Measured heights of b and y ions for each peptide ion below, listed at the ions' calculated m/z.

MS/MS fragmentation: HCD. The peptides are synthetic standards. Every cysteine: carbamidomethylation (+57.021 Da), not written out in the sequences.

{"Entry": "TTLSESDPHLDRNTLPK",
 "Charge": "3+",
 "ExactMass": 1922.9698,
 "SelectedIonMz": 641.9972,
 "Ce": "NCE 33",
 "data": [[147.1128,11,"y1"],[203.1026,26,"b2"],[244.1656,74,"y2"],[357.2496,3,"y3"],[547.3093,4,"y9++"],[595.8356,100,"y10++"],[696.8651,12,"y12++"],[728.4413,8,"y6"],[761.3864,12,"y13++"],[804.9025,64,"y14++"],[843.4683,4,"y7"],[861.4445,38,"y15++"],[911.9683,3,"y16++"],[956.5524,7,"y8"],[1190.6641,9,"y10"]]}

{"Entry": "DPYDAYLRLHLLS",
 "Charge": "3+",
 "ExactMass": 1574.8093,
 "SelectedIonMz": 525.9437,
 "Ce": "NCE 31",
 "data": [[106.0499,12,"y1"],[110.0706,32,"imm(H)"],[213.0870,40,"b2"],[219.1339,41,"y2"],[332.2180,4,"y3"],[376.1503,15,"b3"],[426.2767,2,"y7++"],[469.2769,8,"y4"],[491.1772,12,"b4"],[497.7351,9,"b8++"],[507.8084,7,"y8++"],[543.3269,33,"y9++"],[554.2771,7,"b9++"],[562.2144,5,"b5"],[582.3610,2,"y5"],[600.8404,74,"y10++"],[622.8066,100,"b10++"],[679.3486,35,"b11++"],[682.3721,78,"y11++"],[725.2777,2,"b6"],[730.8984,9,"y12++"],[735.8906,1,"b12++"],[738.4621,6,"y6"],[851.5461,6,"y7"],[994.4629,3,"b8"],[1014.6095,4,"y8"],[1085.6466,4,"y9"],[1107.5470,16,"b9"],[1200.6736,2,"y10"],[1244.6058,3,"b10"]]}

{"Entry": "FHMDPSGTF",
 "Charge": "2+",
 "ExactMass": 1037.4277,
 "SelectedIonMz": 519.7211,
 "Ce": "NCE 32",
 "data": [[166.0863,100,"y1"],[267.1339,23,"y2"],[285.1346,82,"b2"],[416.1751,26,"b3"],[437.1816,25,"b8++"],[508.2402,5,"y5"],[531.2020,79,"b4"],[628.2548,7,"b5"],[715.2868,16,"b6"],[754.3076,9,"y7"],[772.3083,34,"b7"],[873.3560,24,"b8"]]}

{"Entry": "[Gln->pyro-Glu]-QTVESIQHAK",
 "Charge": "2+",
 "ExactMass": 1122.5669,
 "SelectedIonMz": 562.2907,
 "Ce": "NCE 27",
 "data": [[147.1128,73,"y1"],[218.1499,29,"y2"],[312.1554,25,"b3"],[355.2088,42,"y3"],[406.7167,23,"y7++"],[441.1980,25,"b4"],[456.2509,42,"y8++"],[483.2674,36,"y4"],[528.2300,22,"b5"],[596.3515,25,"y5"],[641.3141,14,"b6"],[683.3835,100,"y6"],[812.4261,47,"y7"],[906.4316,23,"b8"],[977.4687,14,"b9"]]}

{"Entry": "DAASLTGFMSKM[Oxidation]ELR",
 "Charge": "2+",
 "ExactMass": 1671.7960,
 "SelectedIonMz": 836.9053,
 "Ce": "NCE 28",
 "data": [[175.1190,22,"y1"],[187.0713,51,"b2"],[258.1085,49,"b3"],[288.2030,47,"y2"],[345.1405,63,"b4"],[417.2456,9,"y3"],[455.7279,2,"y7++"],[458.2245,18,"b5"],[529.2621,4,"y8++"],[557.7728,13,"y9++"],[559.2722,22,"b6"],[564.2810,17,"y4"],[608.2966,45,"y10++"],[616.2937,7,"b7"],[664.8387,33,"y11++"],[692.3760,14,"y5"],[708.3547,67,"y12++"],[743.8733,40,"y13++"],[763.3621,13,"b8"],[779.4080,79,"y6"],[894.4026,5,"b9"],[910.4485,50,"y7"],[981.4346,2,"b10"],[1057.5168,27,"y8"],[1109.5295,3,"b11"],[1114.5383,100,"y9"],[1215.5861,100,"y10"],[1256.5649,1,"b12"],[1328.6702,19,"y11"],[1385.6075,11,"b13"],[1415.7021,15,"y12"],[1486.7393,3,"y13"],[1498.6917,3,"b14"]]}

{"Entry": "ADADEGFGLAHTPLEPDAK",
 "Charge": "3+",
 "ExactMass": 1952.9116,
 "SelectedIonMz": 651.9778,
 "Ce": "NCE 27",
 "data": [[147.1128,9,"y1"],[187.0713,82,"b2"],[218.1499,34,"y2"],[258.1085,22,"b3"],[373.1354,20,"b4"],[385.2082,4,"y7++"],[430.2296,40,"y4"],[435.7320,1,"y8++"],[502.1780,11,"b5"],[504.2614,6,"y9++"],[539.7800,9,"y10++"],[559.1995,2,"b6"],[596.3220,5,"y11++"],[624.8328,45,"y12++"],[698.3670,25,"y13++"],[706.2679,2,"b7"],[726.8777,100,"y14++"],[769.4091,33,"y7"],[791.3990,61,"y15++"],[848.9125,64,"y16++"],[870.4567,15,"y8"],[884.4310,75,"y17++"],[941.9445,19,"y18++"],[1007.5156,10,"y9"],[1078.5527,7,"y10"],[1185.5171,1,"b12"],[1248.6583,2,"y12"]]}

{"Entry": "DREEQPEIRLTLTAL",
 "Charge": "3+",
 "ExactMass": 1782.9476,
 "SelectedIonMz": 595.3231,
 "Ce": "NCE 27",
 "data": [[132.1019,34,"y1"],[203.1390,23,"y2"],[304.1867,3,"y3"],[329.6432,3,"b5++"],[442.6909,1,"b7++"],[530.2205,3,"b4"],[577.2834,2,"b9++"],[633.8255,2,"b10++"],[658.2791,7,"b5"],[684.3493,9,"b11++"],[740.8914,27,"b12++"],[791.4152,70,"b13++"],[826.9338,100,"b14++"],[884.3745,2,"b7"]]}

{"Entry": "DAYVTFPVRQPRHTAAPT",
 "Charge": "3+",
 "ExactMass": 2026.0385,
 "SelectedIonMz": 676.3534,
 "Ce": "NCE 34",
 "data": [[120.0655,2,"y1"],[187.0713,16,"b2"],[217.1183,76,"y2"],[288.1554,5,"y3"],[350.1347,32,"b3"],[449.2031,4,"b4"],[550.2507,1,"b5"],[597.2991,2,"y6"],[617.3442,2,"y11++"],[665.8705,20,"y12++"],[715.8806,2,"b12++"],[739.4048,25,"y13++"],[789.9286,100,"y14++"],[839.4628,66,"y15++"],[850.4530,3,"y8"],[870.4525,13,"b15++"],[905.9710,33,"b16++"],[920.9945,28,"y16++"],[978.5115,1,"y9"]]}

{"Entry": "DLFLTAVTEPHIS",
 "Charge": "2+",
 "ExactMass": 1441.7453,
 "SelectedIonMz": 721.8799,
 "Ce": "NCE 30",
 "data": [[110.0706,2,"imm(H)"],[229.1183,86,"b2"],[376.1867,100,"b3"],[453.2456,2,"y4"],[477.7482,2,"y9++"],[489.2708,13,"b4"],[590.3184,9,"b5"],[661.3555,7,"b6"],[683.3359,22,"y6"],[760.4240,3,"b7"],[782.4043,26,"y7"],[853.4414,38,"y8"],[861.4716,8,"b8"],[954.4891,75,"y9"],[1067.5731,25,"y10"],[1214.6416,5,"y11"]]}

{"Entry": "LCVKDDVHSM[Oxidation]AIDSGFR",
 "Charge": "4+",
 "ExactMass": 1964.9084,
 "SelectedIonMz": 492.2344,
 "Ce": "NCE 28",
 "data": [[175.1190,9,"y1"],[233.6241,5,"y4++"],[274.1220,14,"b2"],[322.1874,7,"y2"],[373.1904,4,"b3"],[379.2088,29,"y3"],[401.1829,19,"b10+++"],[466.2408,50,"y4"],[484.2369,5,"b8++"],[500.2318,2,"y9++"],[527.7529,13,"b9++"],[581.2678,100,"y5"],[601.2706,48,"b10++"],[616.3123,2,"b5"],[618.2820,6,"y16+++"],[636.7892,85,"b11++"],[693.3312,8,"b12++"],[731.3392,8,"b6"],[750.8447,9,"b13++"],[830.4077,2,"b7"],[999.4564,2,"y9"]]}

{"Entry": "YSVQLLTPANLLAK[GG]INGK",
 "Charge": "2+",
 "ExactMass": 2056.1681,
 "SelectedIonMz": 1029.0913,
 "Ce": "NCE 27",
 "data": [[251.1026,3,"b2"],[318.1772,7,"y3"],[431.2613,5,"y4"],[478.2296,12,"b4"],[591.3137,14,"b5"],[626.8723,3,"y11++"],[673.3992,6,"y5"],[704.3978,10,"b6"],[744.4363,8,"y6"],[790.4802,2,"y14++"],[805.4454,12,"b7"],[854.5094,5,"y15++"],[857.5203,5,"y7"],[904.0436,3,"y16++"],[970.6044,2,"y8"],[1084.6473,3,"y9"],[1200.6624,3,"b11"],[1252.7372,100,"y11"],[1353.7849,57,"y12"],[1466.8689,26,"y13"],[1579.9530,11,"y14"]]}

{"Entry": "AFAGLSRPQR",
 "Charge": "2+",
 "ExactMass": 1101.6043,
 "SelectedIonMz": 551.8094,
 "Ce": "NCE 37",
 "data": [[175.1190,89,"y1"],[219.1128,100,"b2"],[290.1499,11,"b3"],[322.1854,6,"y5++"],[347.1714,17,"b4"],[378.7274,3,"y6++"],[400.2303,51,"y3"],[407.2381,14,"y7++"],[442.7567,31,"y8++"],[460.2554,3,"b5"],[516.2909,31,"y9++"],[643.3634,6,"y5"],[703.3886,14,"b7"],[813.4689,9,"y7"],[884.5061,14,"y8"],[928.4999,31,"b9"]]}

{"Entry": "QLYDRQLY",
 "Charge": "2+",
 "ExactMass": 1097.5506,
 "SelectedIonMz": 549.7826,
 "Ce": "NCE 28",
 "data": [[182.0812,43,"y1"],[242.1499,17,"b2"],[295.1652,6,"y2"],[402.7036,7,"b6++"],[429.2112,6,"y6++"],[459.2456,10,"b7++"],[579.3250,17,"y4"],[676.3413,19,"b5"],[694.3519,33,"y5"],[804.3999,8,"b6"],[857.4152,100,"y6"],[917.4839,7,"b7"],[970.4993,8,"y7"]]}